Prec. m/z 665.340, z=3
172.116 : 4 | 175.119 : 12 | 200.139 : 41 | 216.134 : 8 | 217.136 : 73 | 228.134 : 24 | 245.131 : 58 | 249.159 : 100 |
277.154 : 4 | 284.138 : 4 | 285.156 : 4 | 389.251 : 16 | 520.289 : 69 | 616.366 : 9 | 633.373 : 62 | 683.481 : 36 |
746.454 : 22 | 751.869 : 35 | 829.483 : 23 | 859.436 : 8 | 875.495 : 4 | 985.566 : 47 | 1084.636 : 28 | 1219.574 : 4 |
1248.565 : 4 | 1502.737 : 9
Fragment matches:
* 175.119 = y1
* 389.251 = y3
* 520.289 = y4
* 633.373 = y5
* 746.454 = y6
* 875.495 = y7
* 1502.737 = y12
* 751.869 = y12 2+
* 859.436 = y14 2+
* 277.154 = b2
* 1248.565 = b10
* 249.159 = a2
* 216.134 = internal-SK
* 217.136 = internal-LM-CO
* 245.131 = internal-LM
* 284.138 = internal-PW
Match: YISKPWNDDELLMTLR, probability 0.99
Formula: C90H140N22O27S
Monoisotopic mass: 1992.9979 Da
Bond coverage: 8 of 15
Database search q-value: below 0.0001
Precursor neutral mass: 1992.998 Da
Residues the ladder does not order: Y1-I2, S3-K4, P5-D9, T14-L15

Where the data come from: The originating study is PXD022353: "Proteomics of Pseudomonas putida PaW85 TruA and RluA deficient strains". The sample was taken from Pseudomonas putida KT2440. Conditions of this sample: strain: PaW85 (KT2440 isogenic); material: whole cells; genotype: rluA deletion; medium: M9 glucose + casamino acids; time: mid-log phase. The sample was digested using trypsin. The instrument used was LTQ Orbitrap XL.